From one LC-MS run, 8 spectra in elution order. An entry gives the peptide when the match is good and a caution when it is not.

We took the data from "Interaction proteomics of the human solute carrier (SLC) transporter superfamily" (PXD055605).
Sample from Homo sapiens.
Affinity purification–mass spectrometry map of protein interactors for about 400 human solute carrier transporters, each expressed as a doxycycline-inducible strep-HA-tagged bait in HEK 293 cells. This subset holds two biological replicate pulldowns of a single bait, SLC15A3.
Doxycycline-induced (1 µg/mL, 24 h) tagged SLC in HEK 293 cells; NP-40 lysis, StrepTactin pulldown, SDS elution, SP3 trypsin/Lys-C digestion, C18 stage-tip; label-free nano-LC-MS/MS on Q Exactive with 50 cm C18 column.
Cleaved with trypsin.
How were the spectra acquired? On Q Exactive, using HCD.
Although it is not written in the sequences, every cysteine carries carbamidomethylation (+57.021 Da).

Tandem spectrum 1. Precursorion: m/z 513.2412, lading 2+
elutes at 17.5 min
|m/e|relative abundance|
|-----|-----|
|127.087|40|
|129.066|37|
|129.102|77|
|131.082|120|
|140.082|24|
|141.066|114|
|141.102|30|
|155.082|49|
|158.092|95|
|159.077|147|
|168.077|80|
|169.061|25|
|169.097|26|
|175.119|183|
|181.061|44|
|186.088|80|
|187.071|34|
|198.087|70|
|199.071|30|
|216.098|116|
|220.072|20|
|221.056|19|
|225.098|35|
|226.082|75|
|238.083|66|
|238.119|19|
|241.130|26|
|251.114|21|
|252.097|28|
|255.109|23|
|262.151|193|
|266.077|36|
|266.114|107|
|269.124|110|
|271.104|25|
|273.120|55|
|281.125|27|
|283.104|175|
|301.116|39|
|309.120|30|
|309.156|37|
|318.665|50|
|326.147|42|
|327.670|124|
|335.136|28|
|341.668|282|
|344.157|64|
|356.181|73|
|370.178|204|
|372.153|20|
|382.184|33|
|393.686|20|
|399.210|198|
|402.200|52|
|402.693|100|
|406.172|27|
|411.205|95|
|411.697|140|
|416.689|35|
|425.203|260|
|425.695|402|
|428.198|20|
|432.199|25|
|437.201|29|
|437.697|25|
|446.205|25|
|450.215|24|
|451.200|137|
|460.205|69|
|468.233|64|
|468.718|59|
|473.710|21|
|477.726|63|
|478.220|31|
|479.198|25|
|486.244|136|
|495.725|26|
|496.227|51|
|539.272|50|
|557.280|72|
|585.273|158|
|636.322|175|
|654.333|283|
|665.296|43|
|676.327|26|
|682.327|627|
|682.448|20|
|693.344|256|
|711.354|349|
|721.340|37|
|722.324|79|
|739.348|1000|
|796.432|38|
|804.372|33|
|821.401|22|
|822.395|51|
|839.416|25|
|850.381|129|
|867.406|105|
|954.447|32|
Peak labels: none made
Top hit: unassigned

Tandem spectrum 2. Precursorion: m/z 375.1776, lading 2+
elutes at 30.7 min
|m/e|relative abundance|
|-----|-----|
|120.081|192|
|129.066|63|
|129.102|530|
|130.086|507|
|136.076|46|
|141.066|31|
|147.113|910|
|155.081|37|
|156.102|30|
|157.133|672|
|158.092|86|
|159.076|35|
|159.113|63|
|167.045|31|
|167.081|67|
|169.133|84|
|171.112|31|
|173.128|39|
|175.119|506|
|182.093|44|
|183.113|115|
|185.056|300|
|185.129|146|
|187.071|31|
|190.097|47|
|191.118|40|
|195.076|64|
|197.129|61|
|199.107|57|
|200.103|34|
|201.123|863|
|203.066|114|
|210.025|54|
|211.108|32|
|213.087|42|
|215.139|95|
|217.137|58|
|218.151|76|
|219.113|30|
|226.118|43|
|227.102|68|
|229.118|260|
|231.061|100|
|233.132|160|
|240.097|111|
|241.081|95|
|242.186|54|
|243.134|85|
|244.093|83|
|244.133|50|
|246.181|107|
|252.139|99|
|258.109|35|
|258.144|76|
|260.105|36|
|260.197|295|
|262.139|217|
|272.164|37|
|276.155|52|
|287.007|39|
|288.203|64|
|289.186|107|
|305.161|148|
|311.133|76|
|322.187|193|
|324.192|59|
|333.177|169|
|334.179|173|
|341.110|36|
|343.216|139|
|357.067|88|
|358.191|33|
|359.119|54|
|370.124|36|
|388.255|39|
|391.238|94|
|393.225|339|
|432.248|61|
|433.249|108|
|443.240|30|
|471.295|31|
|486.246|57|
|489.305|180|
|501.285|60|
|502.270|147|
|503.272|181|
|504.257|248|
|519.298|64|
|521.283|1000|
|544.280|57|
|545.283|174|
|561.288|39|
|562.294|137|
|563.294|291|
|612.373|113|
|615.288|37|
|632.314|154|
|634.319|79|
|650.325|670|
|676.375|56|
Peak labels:
147.113 → y_1
262.139 → y_2
187.071 → b_2
244.093 → b_3
359.119 → b_4
129.102 → y_1-H2O
130.086 → y_1-NH3
244.133 → y_2-H2O
544.280 → y_5-H2O
341.110 → b_4-H2O
159.076 → a_2
545.283 → y_5-H2O 13C
Top hit: DAGDKDK picked at isotope +1, probability 0.60

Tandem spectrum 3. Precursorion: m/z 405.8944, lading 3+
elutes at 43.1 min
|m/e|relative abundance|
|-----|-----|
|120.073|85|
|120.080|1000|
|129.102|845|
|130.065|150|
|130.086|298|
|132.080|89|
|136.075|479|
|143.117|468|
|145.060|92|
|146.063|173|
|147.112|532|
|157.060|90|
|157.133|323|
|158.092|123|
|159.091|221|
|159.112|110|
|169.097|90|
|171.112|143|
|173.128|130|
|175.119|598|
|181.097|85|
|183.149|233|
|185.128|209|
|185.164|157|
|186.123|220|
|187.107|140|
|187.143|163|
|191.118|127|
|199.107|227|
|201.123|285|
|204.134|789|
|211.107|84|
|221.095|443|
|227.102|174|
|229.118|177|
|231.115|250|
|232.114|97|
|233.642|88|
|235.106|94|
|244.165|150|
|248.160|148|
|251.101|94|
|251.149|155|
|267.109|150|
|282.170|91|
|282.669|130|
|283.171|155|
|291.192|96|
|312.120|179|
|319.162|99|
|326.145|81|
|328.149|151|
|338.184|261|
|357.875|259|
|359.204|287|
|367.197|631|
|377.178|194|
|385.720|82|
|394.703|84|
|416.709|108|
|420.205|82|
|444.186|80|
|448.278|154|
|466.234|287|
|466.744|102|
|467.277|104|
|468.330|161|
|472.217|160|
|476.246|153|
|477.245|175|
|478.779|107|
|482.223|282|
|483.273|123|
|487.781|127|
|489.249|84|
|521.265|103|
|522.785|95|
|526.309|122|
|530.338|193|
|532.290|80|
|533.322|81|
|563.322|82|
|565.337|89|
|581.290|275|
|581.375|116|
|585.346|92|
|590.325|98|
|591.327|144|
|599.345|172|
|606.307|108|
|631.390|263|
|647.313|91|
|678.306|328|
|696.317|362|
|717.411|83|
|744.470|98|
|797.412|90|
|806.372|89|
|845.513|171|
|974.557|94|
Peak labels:
147.112 → y_1
530.338 → y_4
631.390 → y_5
744.470 → y_6
845.513 → y_7
974.557 → y_8
487.781 → y_8^2
357.875 → y_9^3
145.060 → b_2
129.102 → y_1-H2O
130.086 → y_1-NH3
478.779 → y_8-H2O^2
Top hit: GSPETLTNLRK, probability 0.90
Mods: none
Taxon: Homo sapiens
Peptide ends: one end was not made by the enzyme

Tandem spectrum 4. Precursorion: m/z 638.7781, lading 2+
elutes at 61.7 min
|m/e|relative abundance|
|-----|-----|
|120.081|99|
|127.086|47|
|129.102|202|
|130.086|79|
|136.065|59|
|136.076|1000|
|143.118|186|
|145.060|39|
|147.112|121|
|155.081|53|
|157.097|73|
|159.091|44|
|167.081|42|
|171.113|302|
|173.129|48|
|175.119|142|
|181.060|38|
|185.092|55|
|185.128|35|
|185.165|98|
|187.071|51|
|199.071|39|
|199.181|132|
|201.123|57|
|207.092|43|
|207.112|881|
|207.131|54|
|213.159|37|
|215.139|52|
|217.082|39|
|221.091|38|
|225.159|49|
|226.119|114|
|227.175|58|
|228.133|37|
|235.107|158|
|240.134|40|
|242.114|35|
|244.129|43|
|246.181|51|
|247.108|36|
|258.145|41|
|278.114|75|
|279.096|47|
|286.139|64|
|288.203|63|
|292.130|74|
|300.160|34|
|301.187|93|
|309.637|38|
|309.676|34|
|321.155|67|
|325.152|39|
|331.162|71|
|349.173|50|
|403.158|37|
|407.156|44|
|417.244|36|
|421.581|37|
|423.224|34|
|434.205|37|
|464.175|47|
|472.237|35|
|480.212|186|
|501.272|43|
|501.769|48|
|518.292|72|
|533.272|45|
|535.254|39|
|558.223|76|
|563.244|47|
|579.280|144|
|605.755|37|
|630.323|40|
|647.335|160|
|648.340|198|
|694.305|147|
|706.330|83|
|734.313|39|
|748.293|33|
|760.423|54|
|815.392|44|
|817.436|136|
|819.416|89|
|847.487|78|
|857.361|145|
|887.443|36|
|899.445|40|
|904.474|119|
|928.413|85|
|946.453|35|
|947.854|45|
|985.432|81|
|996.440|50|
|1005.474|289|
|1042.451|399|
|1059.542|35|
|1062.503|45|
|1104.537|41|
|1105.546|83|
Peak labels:
147.112 → y_1
349.173 → y_3
480.212 → y_4
579.280 → y_5
694.305 → y_6
857.361 → y_7
928.413 → y_8
985.432 → y_9
1042.451 → y_10
235.107 → b_2
292.130 → b_3
129.102 → y_1-H2O
130.086 → y_1-NH3
244.129 → y_2-H2O
331.162 → y_3-H2O
207.112 → a_2
278.114 → int. YGG
407.156 → int. GAYD
136.076 → Y immonium
Top hit: AYGGAYDVMSS[Formyl]K, probability 0.80; or AYGGAYDVMS[Formyl]SK, probability 0.10
Taxon: Homo sapiens

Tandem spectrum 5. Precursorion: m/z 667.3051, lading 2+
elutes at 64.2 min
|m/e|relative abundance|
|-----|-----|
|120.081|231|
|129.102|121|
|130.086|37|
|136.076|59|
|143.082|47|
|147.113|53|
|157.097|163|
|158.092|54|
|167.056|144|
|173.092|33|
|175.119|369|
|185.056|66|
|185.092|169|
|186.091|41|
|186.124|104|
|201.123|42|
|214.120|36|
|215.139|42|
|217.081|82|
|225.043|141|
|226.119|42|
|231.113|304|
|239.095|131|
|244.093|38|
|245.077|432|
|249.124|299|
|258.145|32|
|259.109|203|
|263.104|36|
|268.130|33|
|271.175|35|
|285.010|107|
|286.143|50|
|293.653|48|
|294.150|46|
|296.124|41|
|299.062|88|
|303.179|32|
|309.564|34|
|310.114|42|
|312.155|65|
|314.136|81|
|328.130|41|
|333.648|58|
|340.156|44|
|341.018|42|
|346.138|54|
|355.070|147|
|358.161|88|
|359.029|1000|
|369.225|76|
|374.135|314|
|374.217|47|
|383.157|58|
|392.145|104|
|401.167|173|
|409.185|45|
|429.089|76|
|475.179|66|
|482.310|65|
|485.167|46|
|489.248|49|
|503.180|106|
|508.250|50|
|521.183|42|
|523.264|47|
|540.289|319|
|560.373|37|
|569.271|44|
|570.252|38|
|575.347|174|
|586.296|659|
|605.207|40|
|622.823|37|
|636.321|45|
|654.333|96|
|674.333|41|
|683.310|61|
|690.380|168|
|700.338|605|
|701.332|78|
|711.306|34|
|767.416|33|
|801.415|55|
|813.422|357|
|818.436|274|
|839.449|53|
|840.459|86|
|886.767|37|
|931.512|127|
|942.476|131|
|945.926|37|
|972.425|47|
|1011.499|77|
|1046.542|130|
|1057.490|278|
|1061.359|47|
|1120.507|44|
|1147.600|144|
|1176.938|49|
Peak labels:
175.119 → y_1
303.179 → y_2
374.217 → y_3
489.248 → y_4
586.296 → y_5
293.653 → y_5^2
700.338 → y_6
813.422 → y_7
942.476 → y_8
1057.490 → y_9
392.145 → b_3
521.183 → b_4
158.092 → y_1-NH3
569.271 → y_5-NH3
683.310 → y_6-NH3
259.109 → b_2-H2O
374.135 → b_3-H2O
503.180 → b_4-H2O
249.124 → a_2
358.161 → int. DEL
120.081 → F immonium
Top hit: EFDELNPS[Formyl]AQR, probability 0.90
Mods: formylation on S8
Taxon: Homo sapiens

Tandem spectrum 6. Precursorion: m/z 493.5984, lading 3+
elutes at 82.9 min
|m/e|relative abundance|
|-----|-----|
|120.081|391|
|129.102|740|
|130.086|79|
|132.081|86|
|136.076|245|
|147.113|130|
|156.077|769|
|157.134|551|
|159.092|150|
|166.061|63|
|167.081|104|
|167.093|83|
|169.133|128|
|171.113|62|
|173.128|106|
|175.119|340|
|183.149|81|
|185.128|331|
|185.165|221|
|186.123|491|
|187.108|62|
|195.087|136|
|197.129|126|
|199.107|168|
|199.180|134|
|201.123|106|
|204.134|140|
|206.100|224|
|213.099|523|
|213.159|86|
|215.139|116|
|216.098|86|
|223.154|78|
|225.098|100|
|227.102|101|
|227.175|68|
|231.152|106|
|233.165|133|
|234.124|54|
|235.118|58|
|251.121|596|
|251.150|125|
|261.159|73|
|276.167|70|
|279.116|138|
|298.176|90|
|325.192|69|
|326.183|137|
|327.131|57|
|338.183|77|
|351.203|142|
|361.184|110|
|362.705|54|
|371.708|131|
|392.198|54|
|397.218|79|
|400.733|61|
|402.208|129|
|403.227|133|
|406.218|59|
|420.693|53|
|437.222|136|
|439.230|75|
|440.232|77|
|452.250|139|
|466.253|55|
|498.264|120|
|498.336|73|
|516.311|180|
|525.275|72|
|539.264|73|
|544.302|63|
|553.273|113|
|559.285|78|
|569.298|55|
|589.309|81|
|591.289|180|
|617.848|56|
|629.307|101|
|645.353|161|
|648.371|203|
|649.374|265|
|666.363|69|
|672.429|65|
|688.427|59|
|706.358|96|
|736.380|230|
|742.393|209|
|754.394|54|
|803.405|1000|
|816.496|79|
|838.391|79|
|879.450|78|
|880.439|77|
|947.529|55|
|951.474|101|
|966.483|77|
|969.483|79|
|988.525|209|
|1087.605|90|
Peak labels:
156.077 → y_1
213.099 → y_2
326.183 → y_3
397.218 → y_4
498.264 → y_5
629.307 → y_6
742.393 → y_7
879.450 → y_8
440.232 → y_8^2
966.483 → y_9
591.289 → y_11^2
185.128 → b_2
195.087 → y_2-H2O
539.264 → y_10-NH3^2
157.134 → a_2
338.183 → int. SHL
Top hit: LAISQSHLMTALGH, probability 0.99
Mods: none
Taxon: Homo sapiens
Peptide ends: one end was not made by the enzyme

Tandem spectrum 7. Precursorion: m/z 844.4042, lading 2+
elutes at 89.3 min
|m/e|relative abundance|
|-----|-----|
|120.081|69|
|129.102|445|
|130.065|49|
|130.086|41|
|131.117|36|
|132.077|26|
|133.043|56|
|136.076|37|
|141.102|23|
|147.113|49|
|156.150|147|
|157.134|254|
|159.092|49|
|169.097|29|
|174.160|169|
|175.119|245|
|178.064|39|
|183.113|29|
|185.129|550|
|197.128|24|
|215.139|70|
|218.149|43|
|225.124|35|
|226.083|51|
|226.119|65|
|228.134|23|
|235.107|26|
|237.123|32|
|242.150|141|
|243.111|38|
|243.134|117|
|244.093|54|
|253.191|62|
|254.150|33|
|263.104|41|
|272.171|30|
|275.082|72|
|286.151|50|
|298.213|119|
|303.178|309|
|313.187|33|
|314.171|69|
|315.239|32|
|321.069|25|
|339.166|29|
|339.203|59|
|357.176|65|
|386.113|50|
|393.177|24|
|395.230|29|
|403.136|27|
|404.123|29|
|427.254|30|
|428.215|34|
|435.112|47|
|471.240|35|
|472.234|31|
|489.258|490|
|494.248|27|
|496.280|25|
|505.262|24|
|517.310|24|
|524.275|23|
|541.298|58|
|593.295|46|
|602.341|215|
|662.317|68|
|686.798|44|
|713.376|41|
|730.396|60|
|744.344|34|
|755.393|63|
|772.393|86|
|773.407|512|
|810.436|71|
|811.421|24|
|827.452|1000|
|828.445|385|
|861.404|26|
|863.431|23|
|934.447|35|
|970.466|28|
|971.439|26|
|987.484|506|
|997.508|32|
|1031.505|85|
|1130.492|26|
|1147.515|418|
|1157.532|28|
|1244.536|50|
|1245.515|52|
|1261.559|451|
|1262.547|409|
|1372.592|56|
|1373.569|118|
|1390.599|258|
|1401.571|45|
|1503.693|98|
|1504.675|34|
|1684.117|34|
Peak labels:
175.119 → y_1
303.178 → y_2
489.258 → y_3
602.341 → y_4
730.396 → y_5
827.452 → y_6
987.484 → y_7
494.248 → y_7^2
1147.515 → y_8
1261.559 → y_9
1390.599 → y_10
1503.693 → y_11
185.129 → b_2
298.213 → b_3
427.254 → b_4
541.298 → b_5
286.151 → y_2-NH3
472.234 → y_3-NH3
713.376 → y_5-NH3
970.466 → y_7-NH3
1130.492 → y_8-NH3
1244.536 → y_9-NH3
1373.569 → y_10-NH3
524.275 → b_5-NH3
157.134 → a_2
215.139 → int. LQ[Deamidated]-CO
226.119 → int. PQ
242.150 → int. QL
243.134 → int. LQ[Deamidated]
244.093 → int. Q[Deamidated]N
275.082 → int. NC
314.171 → int. ALQ[Deamidated]
321.069 → int. CC
339.203 → int. PQL
357.176 → int. LQ[Deamidated]N
404.123 → int. Q[Deamidated]NC
428.215 → int. ALQ[Deamidated]N
435.112 → int. NCC
133.043 → C(cam) immonium
159.092 → W immonium
Top hit: LALQ[Deamidated]NCCPQLWQR, probability 0.65; or LALQN[Deamidated]CCPQLWQR, probability 0.30
Taxon: Homo sapiens

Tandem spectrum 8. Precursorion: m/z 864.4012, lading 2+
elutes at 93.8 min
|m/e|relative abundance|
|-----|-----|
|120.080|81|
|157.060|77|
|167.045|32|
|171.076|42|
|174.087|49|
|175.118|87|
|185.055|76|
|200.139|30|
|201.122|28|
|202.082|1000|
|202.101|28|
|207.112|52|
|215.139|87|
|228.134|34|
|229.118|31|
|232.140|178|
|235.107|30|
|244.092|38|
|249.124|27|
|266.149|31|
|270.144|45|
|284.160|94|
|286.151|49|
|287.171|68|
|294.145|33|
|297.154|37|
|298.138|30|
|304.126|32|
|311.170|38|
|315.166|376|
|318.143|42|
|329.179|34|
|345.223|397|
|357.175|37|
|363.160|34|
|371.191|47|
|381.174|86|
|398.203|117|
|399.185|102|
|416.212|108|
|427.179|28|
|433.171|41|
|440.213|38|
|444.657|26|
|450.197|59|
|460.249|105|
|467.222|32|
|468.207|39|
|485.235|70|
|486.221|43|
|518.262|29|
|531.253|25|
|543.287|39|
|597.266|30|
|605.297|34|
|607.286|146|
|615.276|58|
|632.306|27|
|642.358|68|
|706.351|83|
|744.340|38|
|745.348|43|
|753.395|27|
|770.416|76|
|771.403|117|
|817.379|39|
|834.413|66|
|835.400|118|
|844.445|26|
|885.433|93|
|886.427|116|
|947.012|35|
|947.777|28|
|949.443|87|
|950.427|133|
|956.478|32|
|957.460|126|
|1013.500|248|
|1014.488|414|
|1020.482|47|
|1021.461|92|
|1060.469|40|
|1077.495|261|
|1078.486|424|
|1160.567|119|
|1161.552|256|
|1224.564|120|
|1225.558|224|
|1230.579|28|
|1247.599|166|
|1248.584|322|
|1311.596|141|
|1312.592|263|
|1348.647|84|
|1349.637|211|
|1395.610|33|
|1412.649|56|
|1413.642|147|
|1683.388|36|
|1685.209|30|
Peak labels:
175.118 → y_1
232.140 → y_2
345.223 → y_3
460.249 → y_4
607.286 → y_5
706.351 → y_6
835.400 → y_7
950.427 → y_8
1021.461 → y_9
1078.486 → y_10
1225.558 → y_11
1312.592 → y_12
1413.642 → y_13
202.082 → b_2
315.166 → b_3
416.212 → b_4
543.287 → y_5-CH4SO
642.358 → y_6-CH4SO
771.403 → y_7-CH4SO
817.379 → y_7-H2O
886.427 → y_8-CH4SO
957.460 → y_9-CH4SO
1014.488 → y_10-CH4SO
1060.469 → y_10-H2O
1161.552 → y_11-CH4SO
1248.584 → y_12-CH4SO
1349.637 → y_13-CH4SO
1395.610 → y_13-H2O
185.055 → b_2-NH3
297.154 → b_3-H2O
298.138 → b_3-NH3
398.203 → b_4-H2O
399.185 → b_4-NH3
485.235 → b_5-H2O
486.221 → b_5-NH3
632.306 → b_6-H2O
174.087 → a_2
287.171 → a_3
200.139 → int. NL-CO
201.122 → int. Q[Deamidated]V-CO
207.112 → int. SF-CO
215.139 → int. LT
228.134 → int. NL
229.118 → int. Q[Deamidated]V
235.107 → int. SF
244.092 → int. GAD
311.170 → int. NLT-H2O
329.179 → int. NLT
433.171 → int. M[Oxidation]DLG
120.080 → F immonium
Top hit: SNLTSFGADQ[Deamidated]VM[Oxidation]DLGR, probability 0.65; or SNLTSFGADQVM[Oxidation]DLGR picked at isotope +1, probability 0.30
Taxon: Homo sapiens